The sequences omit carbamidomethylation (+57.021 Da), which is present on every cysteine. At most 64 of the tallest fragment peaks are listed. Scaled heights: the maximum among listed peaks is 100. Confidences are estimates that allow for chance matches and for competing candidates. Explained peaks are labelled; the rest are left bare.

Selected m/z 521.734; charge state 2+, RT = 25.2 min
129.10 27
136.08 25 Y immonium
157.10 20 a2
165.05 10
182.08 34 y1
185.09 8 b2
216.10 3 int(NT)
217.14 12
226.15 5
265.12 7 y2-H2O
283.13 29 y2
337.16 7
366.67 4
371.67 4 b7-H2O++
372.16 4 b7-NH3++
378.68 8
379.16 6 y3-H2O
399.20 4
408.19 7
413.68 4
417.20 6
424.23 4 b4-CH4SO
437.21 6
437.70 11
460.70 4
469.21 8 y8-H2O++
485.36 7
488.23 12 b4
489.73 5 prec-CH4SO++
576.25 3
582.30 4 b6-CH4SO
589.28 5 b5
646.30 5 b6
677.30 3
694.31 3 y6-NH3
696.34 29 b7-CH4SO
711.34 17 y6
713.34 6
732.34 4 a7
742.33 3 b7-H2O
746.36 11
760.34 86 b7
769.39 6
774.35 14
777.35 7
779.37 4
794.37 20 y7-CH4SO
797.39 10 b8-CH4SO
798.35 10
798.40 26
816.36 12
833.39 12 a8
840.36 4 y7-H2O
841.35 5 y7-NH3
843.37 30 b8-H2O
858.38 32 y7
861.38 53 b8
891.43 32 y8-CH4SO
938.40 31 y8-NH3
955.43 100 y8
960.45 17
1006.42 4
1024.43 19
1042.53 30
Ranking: {"SPM[+15.9949]RTGNTY": 0.99}
PTMs: oxidation on M3; Monoisotopic mass: 1041.4549 Da; Matched intensity: 69%; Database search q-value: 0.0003; Protein: Histone-lysine N-methyltransferase 2A (KMT2A, Q03164); Position in protein: 2211-2219; Observed mass: 1041.453 Da

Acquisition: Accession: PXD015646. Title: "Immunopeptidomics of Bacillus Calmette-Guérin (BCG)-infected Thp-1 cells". Sample conditions: organism: Homo sapiens infected with Mycobacterium bovis BCG; strain: THP-1; material: macrophage-like cells (PMA-differentiated); treatment: infection with BCG-GFP; extract: HLA class I-bound peptides (W6/32 immunoprecipitation); fraction: pooled odd HPLC fractions. Keep in mind that nobody digested this sample with a protease before measuring it. The mass spectrometer used for acquisition was Orbitrap Fusion Lumos.